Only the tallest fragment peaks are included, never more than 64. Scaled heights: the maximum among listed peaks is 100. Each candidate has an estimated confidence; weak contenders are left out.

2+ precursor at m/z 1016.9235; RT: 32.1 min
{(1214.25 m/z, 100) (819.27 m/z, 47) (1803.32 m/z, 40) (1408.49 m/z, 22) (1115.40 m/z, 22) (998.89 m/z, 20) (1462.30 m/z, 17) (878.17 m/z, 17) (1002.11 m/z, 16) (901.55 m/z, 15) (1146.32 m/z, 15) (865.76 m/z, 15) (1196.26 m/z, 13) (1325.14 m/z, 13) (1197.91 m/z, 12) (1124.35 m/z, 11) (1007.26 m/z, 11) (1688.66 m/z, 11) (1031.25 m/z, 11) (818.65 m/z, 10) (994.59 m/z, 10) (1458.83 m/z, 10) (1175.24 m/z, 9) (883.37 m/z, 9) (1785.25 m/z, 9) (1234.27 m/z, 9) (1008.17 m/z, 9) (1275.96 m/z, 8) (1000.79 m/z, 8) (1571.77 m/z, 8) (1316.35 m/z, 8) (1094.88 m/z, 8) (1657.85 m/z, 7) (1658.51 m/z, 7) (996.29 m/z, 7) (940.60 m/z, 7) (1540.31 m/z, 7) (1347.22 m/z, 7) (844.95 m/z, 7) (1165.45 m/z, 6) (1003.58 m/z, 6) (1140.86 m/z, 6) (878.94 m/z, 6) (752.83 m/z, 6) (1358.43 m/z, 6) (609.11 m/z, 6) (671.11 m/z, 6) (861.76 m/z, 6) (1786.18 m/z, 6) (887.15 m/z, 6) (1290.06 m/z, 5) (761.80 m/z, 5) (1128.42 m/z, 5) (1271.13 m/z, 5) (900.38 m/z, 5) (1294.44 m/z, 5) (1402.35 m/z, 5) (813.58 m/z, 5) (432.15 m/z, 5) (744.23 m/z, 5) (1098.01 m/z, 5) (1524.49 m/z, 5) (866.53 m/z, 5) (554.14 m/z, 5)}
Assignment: NM[Oxidation]LSYDFDLVGSDQSDPN
ID confidence: 0.99
Modifications: oxidation on M2
Chemical formula: C85H125N21O35S
Calculated mass: 2031.8368 Da
Precursor error: -2.1 ppm
Matched intensity: 46%
Bond coverage: 10 of 17
Measured neutral mass: 2031.832 Da
Order taken from the database: N1-L3, S4-Y5, D6-F7, G11-S12, D13-Q14, P17-N18
Peaks accounted for:
* 1214.25 = b10
* 819.27 = y8
* 1803.32 = b16
* 1408.49 = y13
* 1115.40 = b9
* 1002.11 = b8
* 1146.32 = y11
* 1196.26 = b10-H2O
* 1688.66 = b15
* 1031.25 = y10
* 1658.51 = y15
* 1358.43 = b12
* 887.15 = b7
* 1128.42 = y11-H2O
* 900.38 = y9-H2O
* 432.15 = y4
* 744.23 = y7-H2O

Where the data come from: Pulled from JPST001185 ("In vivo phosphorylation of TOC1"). The sample was sourced from Arabidopsis thaliana. Sample conditions: material: leaf; extract: anti-Myc immunoprecipitate, SDS-PAGE gel band. The proteins underwent trypsin digestion. Instrument and fragmentation method: LTQ Orbitrap, CID. Fragment m/z values are accurate only to about 0.5.